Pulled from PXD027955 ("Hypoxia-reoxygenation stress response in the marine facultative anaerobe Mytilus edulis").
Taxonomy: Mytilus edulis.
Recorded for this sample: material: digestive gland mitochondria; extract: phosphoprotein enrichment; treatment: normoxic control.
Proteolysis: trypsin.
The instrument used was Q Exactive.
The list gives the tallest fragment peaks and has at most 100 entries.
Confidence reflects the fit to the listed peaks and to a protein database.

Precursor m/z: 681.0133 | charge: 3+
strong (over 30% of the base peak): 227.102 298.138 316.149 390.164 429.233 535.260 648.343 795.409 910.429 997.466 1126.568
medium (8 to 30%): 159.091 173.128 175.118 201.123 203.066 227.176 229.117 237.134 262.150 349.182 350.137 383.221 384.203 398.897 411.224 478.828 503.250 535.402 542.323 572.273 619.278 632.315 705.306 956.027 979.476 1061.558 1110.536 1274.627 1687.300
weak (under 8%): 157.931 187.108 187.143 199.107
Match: IDSLLPEYISDFIWSSR
Confidence: 0.99
Mods: none; Molecular formula: C95H141N21O29; Share of listed intensity explained: 74%; Bonds covered: 12 of 16; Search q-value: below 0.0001; Organism: Mytilus edulis; Precursor neutral mass: 2040.018 Da
Fragment assignments:
175.118,y1 +R
262.150,y2 +S
349.182,y3 +S
535.260,y4 +W
648.343,y5 +I
795.409,y6 +F
910.429,y7 +D
997.466,y8 +S
229.117,b2 +ID
316.149,b3 +S
429.233,b4 +L
542.323,b5 +L
298.138,b3-18
411.224,b4-18
201.123,a2
199.107,PE-28 internal
203.066,DS internal
227.102,PE internal
227.176,LL internal
390.164,PEY internal
503.250,LPEY internal
705.306,PEYISD internal
159.091,imm W